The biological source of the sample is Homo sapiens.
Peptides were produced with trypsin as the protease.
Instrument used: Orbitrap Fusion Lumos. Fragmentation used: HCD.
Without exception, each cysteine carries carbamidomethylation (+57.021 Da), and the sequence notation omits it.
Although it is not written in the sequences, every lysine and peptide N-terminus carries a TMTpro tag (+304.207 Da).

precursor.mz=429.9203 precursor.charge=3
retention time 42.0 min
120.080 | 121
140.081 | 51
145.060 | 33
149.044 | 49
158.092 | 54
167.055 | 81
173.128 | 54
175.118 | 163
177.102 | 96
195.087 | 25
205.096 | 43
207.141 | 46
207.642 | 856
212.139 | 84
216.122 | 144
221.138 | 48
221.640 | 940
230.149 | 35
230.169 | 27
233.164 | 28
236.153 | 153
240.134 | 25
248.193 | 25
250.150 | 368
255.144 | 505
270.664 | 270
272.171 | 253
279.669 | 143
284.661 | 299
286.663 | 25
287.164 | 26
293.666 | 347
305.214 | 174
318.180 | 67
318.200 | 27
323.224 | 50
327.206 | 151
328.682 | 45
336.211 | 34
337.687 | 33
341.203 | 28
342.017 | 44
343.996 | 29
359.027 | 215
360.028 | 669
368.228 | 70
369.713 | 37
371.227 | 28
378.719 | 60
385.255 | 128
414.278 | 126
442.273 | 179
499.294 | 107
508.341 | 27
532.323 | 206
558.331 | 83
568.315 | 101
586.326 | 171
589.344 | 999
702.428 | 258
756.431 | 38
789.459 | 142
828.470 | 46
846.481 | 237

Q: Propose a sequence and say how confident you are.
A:
  HGSLGFLPR (prob. 0.99)

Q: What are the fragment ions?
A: F immonium = 120.080, int(GS) = 145.060, y1-NH3 = 158.092, y1 = 175.118, int(GF-CO) = 177.102, int(GF) = 205.096, b1^2 = 221.640, b2^2 = 250.150, y2-NH3 = 255.144, y2 = 272.171, b3-H2O^2 = 284.661, y5-NH3^2 = 286.663, b3^2 = 293.666, tag ion = 305.214, int(LGF) = 318.180, b4-H2O^2 = 341.203, y3-NH3 = 368.228, b5-H2O^2 = 369.713, b5^2 = 378.719, y3 = 385.255, a1 = 414.278, b1 = 442.273, b2 = 499.294, y4 = 532.323, a3 = 558.331, b3-H2O = 568.315, b3 = 586.326, y5 = 589.344, y6 = 702.428, b5 = 756.431, y7 = 789.459, y8-H2O = 828.470, y8 = 846.481

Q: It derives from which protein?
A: Large ribosomal subunit protein uL3 (RPL3, P39023), residues 11 to 19.

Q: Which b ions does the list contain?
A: b1, b2, b3 and b5.

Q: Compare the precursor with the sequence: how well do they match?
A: Calc. m/z 429.9213, error -2.3 ppm.